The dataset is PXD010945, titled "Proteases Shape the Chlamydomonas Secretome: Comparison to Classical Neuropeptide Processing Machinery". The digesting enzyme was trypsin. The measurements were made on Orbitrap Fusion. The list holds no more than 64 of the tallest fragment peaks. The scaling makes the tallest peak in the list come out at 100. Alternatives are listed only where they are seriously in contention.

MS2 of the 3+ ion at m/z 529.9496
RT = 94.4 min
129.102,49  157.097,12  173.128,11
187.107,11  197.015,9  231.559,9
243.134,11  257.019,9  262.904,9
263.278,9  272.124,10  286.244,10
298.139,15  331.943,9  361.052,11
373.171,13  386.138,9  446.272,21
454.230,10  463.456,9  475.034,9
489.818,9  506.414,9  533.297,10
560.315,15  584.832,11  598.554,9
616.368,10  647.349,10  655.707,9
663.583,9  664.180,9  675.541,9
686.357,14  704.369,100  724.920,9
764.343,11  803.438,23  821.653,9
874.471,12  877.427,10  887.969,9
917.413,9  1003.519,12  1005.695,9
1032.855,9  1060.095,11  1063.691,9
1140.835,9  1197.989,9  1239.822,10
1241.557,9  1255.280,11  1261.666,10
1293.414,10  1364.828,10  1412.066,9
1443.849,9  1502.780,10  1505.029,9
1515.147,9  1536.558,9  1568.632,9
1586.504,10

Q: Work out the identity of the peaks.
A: y4 = 446.27; y5 +N = 560.32; y6 +S = 647.35; y7 +G = 704.37; y8 +V = 803.44; y9 +A = 874.47; y10 +E = 1003.52; b2 +GV = 157.10; b3 +D = 272.12; b4 +T = 373.17; y7-H2O = 686.36; b5-H2O = 454.23; a2 = 129.10

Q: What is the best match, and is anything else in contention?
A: GVDTVLEAVGSNSALR
Match confidence: 0.99
Alternatives: none in contention

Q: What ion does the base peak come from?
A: m/z 704.369: y7, the last 7 residues (GSNSALR), charge 1+.